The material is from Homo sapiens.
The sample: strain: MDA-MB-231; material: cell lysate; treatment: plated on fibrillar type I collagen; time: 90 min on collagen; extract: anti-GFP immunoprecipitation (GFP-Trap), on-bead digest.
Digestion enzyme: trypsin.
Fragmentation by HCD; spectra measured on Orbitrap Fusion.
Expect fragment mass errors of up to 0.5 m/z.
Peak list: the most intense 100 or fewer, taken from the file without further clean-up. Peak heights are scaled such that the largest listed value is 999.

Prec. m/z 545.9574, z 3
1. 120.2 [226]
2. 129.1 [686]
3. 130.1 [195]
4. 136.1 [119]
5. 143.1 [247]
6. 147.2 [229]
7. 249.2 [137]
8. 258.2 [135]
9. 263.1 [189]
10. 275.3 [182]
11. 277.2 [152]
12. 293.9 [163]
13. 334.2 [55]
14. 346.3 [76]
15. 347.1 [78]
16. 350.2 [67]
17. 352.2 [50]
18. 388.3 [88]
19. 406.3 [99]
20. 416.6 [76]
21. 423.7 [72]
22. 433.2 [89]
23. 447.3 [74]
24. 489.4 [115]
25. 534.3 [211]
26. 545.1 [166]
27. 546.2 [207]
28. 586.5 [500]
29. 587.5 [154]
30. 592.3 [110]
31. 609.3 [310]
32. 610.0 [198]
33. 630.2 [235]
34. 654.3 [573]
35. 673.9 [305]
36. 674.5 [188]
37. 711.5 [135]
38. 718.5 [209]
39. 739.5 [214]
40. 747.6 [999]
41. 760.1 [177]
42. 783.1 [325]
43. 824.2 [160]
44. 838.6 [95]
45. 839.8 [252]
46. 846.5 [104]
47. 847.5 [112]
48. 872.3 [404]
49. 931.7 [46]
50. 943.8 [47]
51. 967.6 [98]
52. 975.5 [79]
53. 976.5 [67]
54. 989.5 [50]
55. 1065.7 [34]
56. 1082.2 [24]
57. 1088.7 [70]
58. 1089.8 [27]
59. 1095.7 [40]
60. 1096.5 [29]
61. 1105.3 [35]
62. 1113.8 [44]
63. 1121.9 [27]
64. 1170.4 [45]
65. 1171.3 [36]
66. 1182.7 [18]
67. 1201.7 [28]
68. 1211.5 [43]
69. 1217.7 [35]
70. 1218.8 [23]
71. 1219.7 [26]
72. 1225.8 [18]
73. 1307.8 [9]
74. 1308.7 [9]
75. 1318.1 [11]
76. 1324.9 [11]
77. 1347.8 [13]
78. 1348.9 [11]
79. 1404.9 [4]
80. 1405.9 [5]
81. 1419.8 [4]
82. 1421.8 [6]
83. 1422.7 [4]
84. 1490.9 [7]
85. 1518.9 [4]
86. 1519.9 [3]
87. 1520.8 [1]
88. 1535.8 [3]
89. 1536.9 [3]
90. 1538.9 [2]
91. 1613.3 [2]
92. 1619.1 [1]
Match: AAFEELEKALSTAQK
Certainty: 0.99
Alternatives: none in contention
Modifications: none | Molecular formula: C72H118N18O25 | Explained intensity: 47% | Protein match: Golgin subfamily A member 4 (GOLGA4, Q13439) | Location: 411-425 | Protein's organism: Homo sapiens | Order not shown by the fragments: none
Assigned peaks: y13²⁺ at 747.6; y1-H2O at 129.1; b11-H2O²⁺ at 586.5; y14²⁺ at 783.1; y11²⁺ at 609.3; y12²⁺ at 673.9; b2 at 143.1; y1 at 147.2; Imm-F at 120.2; y5 at 534.3; y7 at 718.5; y2 at 275.3; y2-NH3 at 258.2; y8 at 846.5; y9 at 975.5; y3 at 346.3; y4 at 447.3; y8²⁺ at 423.7; y10 at 1088.7; b9 at 989.5; y11 at 1217.7; y10 M+1 at 1089.8; y11 M+1 at 1218.8